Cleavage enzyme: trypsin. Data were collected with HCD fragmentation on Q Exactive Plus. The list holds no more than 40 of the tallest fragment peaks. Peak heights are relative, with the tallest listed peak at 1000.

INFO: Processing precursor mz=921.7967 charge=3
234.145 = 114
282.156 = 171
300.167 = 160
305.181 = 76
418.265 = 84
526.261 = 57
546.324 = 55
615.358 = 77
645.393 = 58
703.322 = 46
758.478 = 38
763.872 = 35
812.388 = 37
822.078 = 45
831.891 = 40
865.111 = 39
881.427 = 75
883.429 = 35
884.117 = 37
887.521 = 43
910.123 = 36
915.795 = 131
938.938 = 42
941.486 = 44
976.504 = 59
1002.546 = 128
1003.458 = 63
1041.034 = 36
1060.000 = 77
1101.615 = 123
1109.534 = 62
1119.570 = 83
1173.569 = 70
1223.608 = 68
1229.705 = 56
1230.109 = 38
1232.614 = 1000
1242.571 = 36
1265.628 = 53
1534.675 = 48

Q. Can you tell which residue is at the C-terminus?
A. Lysine, i.e. K.

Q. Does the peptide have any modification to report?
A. None.

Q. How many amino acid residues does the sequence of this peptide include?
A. Number of residues: 27.

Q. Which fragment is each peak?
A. 234.145 -> y2 +SK, 305.181 -> y3 +A, 418.265 -> y4 +L, 546.324 -> y5 +Q, 645.393 -> y6 +V, 758.478 -> y7 +I, 887.521 -> y8 +E, 1002.546 -> y9 +D, 1101.615 -> y10 +V, 1229.705 -> y11 +K, 615.358 -> y11++, 976.504 -> y18++, 1119.570 -> y21++ +SAQ, 1232.614 -> y23++ +PE, 300.167 -> b4, 526.261 -> b6 +PE, 812.388 -> b9 +SAQ, 883.429 -> b10 +A, 1242.571 -> b14, 703.322 -> b15++ +Y, 1534.675 -> b16 +E, 831.891 -> b17++ +K, 881.427 -> b18++ +V, 938.938 -> b19++ +D, 1003.458 -> b20++ +E, 1060.000 -> b21++ +I, 1109.534 -> b22++ +V, 1173.569 -> b23++ +Q, 1230.109 -> b24++ +L, 1265.628 -> b25++ +A, 1223.608 -> y23-H2O++, 282.156 -> b4-H2O, 915.795 -> precursor-H2O+++

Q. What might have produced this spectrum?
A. GGGKPESAQASGTNYEKVDEIVQLASK
Match probability: 99%
Alternatives: none

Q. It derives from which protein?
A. Alanine--tRNA ligase, cytoplasmic (AlaRS, Q9VLM8), residues 933 to 959.

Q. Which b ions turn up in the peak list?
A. b4, b6, b9, b10, b14, b15, b16, b17, b18, b19, b20, b21, b22, b23, b24 and b25.